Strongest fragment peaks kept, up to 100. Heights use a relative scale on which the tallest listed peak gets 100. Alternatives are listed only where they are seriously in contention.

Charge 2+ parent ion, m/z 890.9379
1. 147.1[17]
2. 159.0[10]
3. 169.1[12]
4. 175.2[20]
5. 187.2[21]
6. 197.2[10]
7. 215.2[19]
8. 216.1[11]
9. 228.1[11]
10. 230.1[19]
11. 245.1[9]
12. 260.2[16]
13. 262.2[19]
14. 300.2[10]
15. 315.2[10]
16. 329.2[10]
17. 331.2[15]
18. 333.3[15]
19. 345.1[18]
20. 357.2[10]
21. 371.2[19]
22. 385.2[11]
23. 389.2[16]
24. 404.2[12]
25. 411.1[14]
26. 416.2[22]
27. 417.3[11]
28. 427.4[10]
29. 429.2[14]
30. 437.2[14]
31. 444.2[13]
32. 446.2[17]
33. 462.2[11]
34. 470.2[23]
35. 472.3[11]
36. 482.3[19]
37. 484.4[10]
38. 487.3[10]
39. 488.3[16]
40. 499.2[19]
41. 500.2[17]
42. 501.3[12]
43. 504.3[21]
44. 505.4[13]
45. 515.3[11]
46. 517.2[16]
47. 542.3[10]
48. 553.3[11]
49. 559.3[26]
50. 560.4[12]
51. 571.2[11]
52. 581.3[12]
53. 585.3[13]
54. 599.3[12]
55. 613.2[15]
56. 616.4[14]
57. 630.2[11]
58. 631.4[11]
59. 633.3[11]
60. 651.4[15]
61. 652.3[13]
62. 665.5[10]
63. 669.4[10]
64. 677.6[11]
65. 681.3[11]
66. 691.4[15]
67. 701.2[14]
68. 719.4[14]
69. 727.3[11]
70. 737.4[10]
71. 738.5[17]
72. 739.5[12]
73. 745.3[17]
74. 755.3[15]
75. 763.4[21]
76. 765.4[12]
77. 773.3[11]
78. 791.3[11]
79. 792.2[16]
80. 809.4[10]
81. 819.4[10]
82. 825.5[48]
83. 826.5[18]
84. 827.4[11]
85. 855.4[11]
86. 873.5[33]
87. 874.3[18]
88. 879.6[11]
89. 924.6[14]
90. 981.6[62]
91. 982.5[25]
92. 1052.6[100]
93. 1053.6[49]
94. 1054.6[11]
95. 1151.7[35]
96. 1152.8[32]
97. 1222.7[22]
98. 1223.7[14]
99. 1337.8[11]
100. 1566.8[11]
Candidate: ITNDDAVAGVSSFDELK
Posterior probability: 99%
Mods: none
Chemical formula: C76H121N19O30
Calculated monoisotopic mass: 1779.8527 Da
Precursor error: +4.8 ppm
Backbone bonds with an ion: 15 of 16
Protein's organism: Trypanosoma brucei
Identified fragments: y1 = 147.1, a2 = 187.2, b2-H2O = 197.2, b2 = 215.2, y2 = 260.2, b3 = 329.2, y3 = 389.2, b4 = 444.2, y4-NH3 = 487.3, y4 = 504.3, b5-NH3 = 542.3, b5 = 559.3, b5 isotope = 560.4, b6-NH3 = 613.2, b6 = 630.2, y5 = 651.4, y13++ = 669.4, y6 = 738.5, y7 = 825.5, y7 isotope = 826.5, y8 = 924.6, y9 = 981.6, y9 isotope = 982.5, y10 = 1052.6, y10 isotope = 1053.6, y11 = 1151.7, y11 isotope = 1152.8, y12 = 1222.7, y12 isotope = 1223.7, y13 = 1337.8, y15 = 1566.8

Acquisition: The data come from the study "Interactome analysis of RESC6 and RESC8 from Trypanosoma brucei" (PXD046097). Sample: Trypanosoma brucei. Conditions of this sample: strain: procyclic form 29-13; material: mitochondrial extract; extract: streptavidin pulldown of biotinylated proteins; genotype: RESC8-TurboID, RESC14 RNAi. The digesting enzyme was trypsin. MS/MS on Orbitrap Fusion Lumos, fragmentation by HCD. Fragment masses are of low resolution, good to about 0.5 m/z.